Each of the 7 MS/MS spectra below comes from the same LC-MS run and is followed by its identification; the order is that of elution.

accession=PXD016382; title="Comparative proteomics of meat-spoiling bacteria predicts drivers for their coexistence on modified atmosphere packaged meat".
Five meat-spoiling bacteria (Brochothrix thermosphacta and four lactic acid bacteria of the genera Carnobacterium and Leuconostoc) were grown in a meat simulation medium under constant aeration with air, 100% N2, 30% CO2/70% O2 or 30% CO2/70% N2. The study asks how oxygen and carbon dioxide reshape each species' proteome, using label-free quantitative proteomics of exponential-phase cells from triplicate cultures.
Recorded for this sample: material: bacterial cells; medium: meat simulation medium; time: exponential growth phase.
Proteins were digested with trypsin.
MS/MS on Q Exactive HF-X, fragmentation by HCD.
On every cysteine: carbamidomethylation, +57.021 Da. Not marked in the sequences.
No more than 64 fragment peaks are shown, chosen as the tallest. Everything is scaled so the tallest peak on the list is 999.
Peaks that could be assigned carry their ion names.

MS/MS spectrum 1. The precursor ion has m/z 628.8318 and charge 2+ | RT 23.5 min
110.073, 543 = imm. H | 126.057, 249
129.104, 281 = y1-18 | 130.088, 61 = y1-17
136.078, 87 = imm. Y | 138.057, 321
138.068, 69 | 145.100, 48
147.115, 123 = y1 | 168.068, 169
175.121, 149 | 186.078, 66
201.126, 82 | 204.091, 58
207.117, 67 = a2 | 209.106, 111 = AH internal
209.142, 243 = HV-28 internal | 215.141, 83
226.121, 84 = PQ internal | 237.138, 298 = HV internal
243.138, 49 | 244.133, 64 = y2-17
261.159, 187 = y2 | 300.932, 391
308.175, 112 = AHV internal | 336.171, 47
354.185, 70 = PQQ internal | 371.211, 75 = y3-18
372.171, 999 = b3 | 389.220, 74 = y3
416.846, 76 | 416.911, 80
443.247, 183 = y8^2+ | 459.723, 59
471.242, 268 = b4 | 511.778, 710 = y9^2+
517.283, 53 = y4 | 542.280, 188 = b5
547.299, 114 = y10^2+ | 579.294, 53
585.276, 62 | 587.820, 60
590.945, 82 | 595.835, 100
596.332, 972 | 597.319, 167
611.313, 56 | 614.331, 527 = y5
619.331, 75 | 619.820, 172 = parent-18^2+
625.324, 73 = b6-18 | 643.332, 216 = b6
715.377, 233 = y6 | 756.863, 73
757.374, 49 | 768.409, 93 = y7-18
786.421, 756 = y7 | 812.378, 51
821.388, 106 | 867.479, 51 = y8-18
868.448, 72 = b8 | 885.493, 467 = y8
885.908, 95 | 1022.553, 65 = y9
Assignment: YAHVATPQQNK
Probability correct: 0.99
Could also be: nothing close
Mods: none | Mass error: +14.4 ppm | Protein match: DUF4430 domain-containing protein (RAK27_03985, A0AAW9JZR9) | Precursor neutral mass: 1255.649 Da

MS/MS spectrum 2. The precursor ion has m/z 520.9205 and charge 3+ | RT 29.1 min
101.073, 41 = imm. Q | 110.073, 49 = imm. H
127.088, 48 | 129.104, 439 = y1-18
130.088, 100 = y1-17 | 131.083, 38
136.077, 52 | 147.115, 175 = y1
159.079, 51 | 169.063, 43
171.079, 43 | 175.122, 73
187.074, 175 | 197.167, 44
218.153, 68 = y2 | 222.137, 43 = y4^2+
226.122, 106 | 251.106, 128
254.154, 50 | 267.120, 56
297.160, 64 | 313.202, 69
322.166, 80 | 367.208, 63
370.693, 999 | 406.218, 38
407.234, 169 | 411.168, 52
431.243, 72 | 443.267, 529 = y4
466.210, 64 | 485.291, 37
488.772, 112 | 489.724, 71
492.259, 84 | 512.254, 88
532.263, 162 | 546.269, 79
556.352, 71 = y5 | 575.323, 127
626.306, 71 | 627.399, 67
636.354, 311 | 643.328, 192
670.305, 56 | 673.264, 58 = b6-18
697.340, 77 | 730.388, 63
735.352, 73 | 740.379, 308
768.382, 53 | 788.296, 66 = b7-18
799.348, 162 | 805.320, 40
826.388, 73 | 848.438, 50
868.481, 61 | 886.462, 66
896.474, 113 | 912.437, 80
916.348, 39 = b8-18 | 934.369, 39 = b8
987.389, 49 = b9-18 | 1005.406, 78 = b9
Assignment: EPHPDDDQAIPQAK
Probability correct: 0.90
Could also be: nothing close
Mods: none | Mass error: +11.6 ppm | Protein match: YihY/virulence factor BrkB family protein (RAK27_00485, A0AAW9JNS0) | Precursor neutral mass: 1559.740 Da
Likely co-fragmented peptide: GVRPPEPYK, charge 2, m/z 521.80; its peaks: b3 313.202, y3 407.234, b6 636.354, y6 730.388, b8 896.474

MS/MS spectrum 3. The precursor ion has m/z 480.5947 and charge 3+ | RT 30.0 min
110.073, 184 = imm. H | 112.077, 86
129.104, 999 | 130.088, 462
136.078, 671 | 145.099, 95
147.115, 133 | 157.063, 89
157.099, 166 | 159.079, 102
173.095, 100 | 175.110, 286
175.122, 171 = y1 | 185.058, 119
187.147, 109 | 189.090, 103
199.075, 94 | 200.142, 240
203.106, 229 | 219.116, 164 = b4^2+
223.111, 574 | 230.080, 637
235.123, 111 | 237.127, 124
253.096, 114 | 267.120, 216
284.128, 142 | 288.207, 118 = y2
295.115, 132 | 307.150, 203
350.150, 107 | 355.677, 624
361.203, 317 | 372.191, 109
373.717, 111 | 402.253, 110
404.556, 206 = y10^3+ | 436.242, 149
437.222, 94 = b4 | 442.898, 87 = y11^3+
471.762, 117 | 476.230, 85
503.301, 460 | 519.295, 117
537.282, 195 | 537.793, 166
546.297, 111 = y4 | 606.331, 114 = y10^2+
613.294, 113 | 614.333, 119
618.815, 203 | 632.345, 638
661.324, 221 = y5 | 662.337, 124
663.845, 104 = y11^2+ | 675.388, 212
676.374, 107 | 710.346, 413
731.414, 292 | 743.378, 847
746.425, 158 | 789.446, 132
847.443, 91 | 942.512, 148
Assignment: IDHALTKDEELR
Probability correct: 0.90
Could also be: nothing close
Mods: none | Mass error: +14.3 ppm | Protein match: Chromosomal replication initiator protein DnaA (dnaA, A0AAW9K941) | Precursor neutral mass: 1438.762 Da

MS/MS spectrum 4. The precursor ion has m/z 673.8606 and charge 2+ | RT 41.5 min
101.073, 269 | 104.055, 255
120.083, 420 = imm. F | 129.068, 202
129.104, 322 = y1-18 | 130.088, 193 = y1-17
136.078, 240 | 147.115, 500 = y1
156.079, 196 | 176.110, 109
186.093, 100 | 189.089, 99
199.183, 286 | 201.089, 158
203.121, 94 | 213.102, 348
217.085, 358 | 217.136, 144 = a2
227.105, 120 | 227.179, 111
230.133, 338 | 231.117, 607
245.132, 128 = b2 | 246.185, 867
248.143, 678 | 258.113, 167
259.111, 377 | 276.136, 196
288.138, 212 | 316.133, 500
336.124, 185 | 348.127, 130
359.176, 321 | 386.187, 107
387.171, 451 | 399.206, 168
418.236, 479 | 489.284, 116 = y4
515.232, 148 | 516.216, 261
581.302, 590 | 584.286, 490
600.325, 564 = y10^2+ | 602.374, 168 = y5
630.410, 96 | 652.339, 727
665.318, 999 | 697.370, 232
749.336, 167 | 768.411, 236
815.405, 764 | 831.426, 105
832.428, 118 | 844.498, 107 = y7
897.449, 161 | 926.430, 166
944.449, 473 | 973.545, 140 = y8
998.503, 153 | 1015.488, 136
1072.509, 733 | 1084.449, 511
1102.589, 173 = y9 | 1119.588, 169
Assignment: FPEEEILADRK
Probability correct: 0.99
Could also be: nothing close
Mods: none | Mass error: +14.0 ppm | Protein match: Trypsin-like peptidase domain-containing protein (RAK27_14345, A0AAW9KCJ5) | Precursor neutral mass: 1345.707 Da
Likely co-fragmented peptide: QFGAEYAYGDVK, charge 2, m/z 674.32; its peaks: y2 246.185, b2 276.136, y4 418.236, y5 581.302, y6 652.339, y7 815.405, y8 944.449, y9 1015.488, y10 1072.509

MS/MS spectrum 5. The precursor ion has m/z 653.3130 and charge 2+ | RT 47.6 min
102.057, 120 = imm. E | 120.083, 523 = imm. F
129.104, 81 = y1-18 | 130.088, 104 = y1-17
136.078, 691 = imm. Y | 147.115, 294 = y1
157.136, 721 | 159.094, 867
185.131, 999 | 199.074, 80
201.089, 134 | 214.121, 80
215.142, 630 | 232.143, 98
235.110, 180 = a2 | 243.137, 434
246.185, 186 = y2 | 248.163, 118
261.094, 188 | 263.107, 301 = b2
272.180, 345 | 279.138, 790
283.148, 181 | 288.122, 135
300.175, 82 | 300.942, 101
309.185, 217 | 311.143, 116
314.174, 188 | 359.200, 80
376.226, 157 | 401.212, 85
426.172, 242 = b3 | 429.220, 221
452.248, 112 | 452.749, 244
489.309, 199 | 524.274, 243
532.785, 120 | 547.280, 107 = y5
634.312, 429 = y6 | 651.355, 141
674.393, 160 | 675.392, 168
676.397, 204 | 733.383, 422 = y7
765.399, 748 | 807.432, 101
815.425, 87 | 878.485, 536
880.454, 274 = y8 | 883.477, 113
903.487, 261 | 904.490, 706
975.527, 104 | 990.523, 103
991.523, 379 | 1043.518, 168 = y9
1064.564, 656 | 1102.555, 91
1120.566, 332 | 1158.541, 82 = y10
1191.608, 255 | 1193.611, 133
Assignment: FDYFVSGDEVK
Probability correct: 0.99
Could also be: nothing close
Mods: none | Mass error: +14.5 ppm | Protein match: HAD family phosphatase (RAK27_16300, A0AAW9K307) | Precursor neutral mass: 1304.611 Da
Likely co-fragmented peptide: IAESPMWLQTK, charge 2, m/z 652.35; its peaks: b2 185.131, y2 248.163, b3 314.174, y3 376.226, b4 401.212, y4 489.309, y5 675.392, y7 903.487, y8 990.523

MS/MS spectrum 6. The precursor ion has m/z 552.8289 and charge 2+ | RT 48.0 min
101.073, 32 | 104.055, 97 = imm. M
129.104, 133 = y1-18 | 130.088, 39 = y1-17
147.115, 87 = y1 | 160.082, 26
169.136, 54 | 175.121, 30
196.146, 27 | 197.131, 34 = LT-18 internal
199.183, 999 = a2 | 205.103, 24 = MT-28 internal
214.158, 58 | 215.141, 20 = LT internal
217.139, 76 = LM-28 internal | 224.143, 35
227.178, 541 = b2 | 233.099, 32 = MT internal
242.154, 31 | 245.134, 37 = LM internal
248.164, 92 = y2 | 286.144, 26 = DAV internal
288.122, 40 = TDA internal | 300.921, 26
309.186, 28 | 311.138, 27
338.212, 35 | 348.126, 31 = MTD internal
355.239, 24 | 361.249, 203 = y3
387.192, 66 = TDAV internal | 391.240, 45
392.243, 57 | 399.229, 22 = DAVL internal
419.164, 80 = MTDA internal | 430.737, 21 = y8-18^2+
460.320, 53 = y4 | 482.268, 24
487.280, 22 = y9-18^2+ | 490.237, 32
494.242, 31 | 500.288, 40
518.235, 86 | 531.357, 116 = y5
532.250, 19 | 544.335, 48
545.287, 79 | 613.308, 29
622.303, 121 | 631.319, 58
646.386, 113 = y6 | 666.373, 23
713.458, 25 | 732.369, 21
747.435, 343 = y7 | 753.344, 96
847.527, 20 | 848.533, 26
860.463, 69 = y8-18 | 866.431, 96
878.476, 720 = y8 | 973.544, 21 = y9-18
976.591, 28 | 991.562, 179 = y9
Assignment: ILMTDAVLTK
Probability correct: 0.99
Could also be: nothing close
Mods: none | Mass error: +15.6 ppm | Protein match: Phosphomannomutase/phosphoglucomutase (RAK27_15555, A0AAW9K5Q0) | Precursor neutral mass: 1103.643 Da

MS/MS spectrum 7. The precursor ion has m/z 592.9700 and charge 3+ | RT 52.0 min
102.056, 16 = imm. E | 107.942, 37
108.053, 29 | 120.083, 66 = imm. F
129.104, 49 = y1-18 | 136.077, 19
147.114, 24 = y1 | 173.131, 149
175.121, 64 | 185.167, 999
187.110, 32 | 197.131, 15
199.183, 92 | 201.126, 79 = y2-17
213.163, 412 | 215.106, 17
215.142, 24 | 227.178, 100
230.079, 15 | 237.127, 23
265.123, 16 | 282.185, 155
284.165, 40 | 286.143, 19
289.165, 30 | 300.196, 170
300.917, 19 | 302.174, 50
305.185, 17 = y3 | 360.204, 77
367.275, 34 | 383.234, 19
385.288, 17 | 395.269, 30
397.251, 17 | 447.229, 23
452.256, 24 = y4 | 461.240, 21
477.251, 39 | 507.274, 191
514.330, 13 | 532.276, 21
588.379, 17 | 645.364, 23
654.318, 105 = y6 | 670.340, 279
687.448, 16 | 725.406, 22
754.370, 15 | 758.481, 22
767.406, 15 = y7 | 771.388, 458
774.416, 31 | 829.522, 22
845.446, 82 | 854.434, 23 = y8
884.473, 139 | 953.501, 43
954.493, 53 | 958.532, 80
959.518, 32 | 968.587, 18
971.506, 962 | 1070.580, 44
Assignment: IKEFFEESISDFSAK
Probability correct: 0.90
Could also be: nothing close
Mods: none | Mass error: +14.8 ppm | Protein match: Diguanylate cyclase (RAK27_11110, A0AAW9K4U4) | Precursor neutral mass: 1775.888 Da